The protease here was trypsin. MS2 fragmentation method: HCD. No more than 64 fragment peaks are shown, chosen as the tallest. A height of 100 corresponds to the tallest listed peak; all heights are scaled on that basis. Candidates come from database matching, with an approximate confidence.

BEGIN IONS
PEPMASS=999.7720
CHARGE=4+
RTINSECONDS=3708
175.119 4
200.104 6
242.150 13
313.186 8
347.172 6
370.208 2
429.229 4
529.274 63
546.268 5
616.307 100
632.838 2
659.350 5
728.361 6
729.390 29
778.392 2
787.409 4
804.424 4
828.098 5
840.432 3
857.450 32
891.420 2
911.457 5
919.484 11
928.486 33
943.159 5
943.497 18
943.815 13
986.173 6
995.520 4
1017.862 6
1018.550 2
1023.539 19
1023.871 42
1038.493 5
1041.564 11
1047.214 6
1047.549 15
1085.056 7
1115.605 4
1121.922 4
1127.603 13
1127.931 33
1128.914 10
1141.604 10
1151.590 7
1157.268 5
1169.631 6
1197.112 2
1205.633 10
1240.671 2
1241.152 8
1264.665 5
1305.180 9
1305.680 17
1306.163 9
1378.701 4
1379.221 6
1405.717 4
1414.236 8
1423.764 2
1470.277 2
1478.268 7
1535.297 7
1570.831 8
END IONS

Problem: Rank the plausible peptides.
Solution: LQQTQEYFIIQYQESLRIQAQFAQLAQLSPQER [firm, 99%]

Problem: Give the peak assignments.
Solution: 175.119: y1 | 200.104: int(QA) | 242.150: b2 | 313.186: int(IQA) | 347.172: int(AQF) | 370.208: b3 | 429.229: y7++ | 529.274: y4 | 616.307: y5 | 728.361: b6 | 729.390: y6 | 840.432: y7-NH3 | 857.450: y7 | 891.420: b7 | 928.486: y8 | 995.520: p-NH3++++ | 1038.493: b8 | 1041.564: y9 | 1085.056: b17++ | 1141.604: b18++ | 1151.590: b9 | 1169.631: y10 | 1197.112: b19-NH3++ | 1205.633: b19++ | 1240.671: y11 | 1241.152: b20++ | 1264.665: b10 | 1305.180: b21++ | 1305.680: b21++ M+1 | 1378.701: b22++ | 1405.717: b23-NH3++ | 1414.236: b23++ | 1478.268: b24++

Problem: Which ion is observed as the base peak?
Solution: The ion y5 accounts for m/z 616.307: the last 5 residues (SPQER), charge 1+.

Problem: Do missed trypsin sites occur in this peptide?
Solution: 1, C-terminal to R17.

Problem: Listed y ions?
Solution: y1, y4, y5, y6, y7, y8, y9, y10 and y11.